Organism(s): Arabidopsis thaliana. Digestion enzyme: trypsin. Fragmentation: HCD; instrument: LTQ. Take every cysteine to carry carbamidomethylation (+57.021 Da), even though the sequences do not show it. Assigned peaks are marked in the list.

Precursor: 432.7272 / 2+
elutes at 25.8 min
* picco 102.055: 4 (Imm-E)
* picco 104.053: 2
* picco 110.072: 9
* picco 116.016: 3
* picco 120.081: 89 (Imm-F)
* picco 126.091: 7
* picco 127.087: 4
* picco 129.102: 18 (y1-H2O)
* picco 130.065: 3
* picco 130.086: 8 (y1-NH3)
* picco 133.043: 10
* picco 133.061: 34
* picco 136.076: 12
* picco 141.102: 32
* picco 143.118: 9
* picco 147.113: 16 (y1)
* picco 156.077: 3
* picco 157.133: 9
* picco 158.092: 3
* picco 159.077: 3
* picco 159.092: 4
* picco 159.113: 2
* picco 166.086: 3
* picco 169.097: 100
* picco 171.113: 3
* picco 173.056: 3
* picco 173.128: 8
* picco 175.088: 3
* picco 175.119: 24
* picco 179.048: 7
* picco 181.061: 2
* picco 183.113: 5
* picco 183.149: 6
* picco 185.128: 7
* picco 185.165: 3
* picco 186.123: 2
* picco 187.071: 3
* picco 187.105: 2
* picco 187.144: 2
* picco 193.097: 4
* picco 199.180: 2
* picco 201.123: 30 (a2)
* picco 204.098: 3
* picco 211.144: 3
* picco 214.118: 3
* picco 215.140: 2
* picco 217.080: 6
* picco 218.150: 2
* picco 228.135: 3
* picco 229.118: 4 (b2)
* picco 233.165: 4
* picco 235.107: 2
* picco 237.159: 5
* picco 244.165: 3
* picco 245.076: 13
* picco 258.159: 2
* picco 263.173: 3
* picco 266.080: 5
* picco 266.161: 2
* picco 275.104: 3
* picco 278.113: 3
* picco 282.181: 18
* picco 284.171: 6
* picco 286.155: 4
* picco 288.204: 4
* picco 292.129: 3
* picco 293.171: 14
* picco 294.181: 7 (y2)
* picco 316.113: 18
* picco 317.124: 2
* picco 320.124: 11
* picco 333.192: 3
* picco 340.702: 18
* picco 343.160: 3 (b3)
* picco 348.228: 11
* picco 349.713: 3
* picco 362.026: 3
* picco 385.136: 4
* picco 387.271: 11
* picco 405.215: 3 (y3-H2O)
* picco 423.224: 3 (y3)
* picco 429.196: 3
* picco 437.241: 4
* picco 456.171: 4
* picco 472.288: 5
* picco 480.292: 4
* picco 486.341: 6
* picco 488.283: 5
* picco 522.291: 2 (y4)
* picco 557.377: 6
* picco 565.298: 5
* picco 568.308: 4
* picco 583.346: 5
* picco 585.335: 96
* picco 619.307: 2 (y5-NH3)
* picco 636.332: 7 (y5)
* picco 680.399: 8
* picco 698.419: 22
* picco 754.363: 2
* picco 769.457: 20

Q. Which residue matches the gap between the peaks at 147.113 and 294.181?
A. A gap of 147.068 fits phenylalanine (F), residue mass 147.068.

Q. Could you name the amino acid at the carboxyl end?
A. Lysine [K].

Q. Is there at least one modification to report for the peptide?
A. No modifications to list.

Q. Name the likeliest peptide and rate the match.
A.
1. DLNVEFK (confidence 0.95)